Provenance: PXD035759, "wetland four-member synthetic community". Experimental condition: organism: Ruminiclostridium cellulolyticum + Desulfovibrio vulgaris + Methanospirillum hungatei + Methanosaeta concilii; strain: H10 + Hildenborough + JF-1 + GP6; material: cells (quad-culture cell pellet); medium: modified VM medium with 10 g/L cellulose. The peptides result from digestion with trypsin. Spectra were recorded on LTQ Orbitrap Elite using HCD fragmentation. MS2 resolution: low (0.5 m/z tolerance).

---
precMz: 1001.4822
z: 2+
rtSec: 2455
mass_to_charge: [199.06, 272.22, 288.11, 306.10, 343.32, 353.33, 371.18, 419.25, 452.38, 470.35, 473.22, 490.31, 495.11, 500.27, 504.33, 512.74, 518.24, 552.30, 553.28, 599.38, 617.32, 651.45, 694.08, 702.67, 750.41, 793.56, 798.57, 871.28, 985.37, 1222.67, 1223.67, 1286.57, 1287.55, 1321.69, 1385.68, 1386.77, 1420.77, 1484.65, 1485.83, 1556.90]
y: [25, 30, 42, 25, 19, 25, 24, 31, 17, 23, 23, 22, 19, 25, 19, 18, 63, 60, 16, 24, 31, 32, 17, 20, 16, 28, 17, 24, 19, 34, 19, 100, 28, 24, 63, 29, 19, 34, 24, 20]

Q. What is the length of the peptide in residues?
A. Its length is 20 residues.

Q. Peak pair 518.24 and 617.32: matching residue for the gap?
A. That is a gap of 99.08, so it matches valine (V) (residue mass 99.07).

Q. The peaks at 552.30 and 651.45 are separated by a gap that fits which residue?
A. gap=99.15; residue=valine (V); residue mass=99.07

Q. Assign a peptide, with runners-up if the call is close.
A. FSALVVVGDENGYVGSGM[Oxidation]GK 0.99

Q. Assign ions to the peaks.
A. 495.11 y5+ | 552.30 y6+ +G | 651.45 y7+ +V | 871.28 y9+ +GY | 985.37 y10+ +N | 1286.57 y13+ +GDE | 1385.68 y14+ +V | 1484.65 y15+ +V | 306.10 b3+ +FSA | 419.25 b4+ +L | 518.24 b5+ +V | 617.32 b6+ +V | 288.11 b3-H2O+ | 500.27 b5-H2O+ | 599.38 b6-H2O+ | 490.31 a5+ | 553.28 y6+ iso1 | 1287.55 y13+ iso1 | 1386.77 y14+ iso1 | 1485.83 y15+ iso1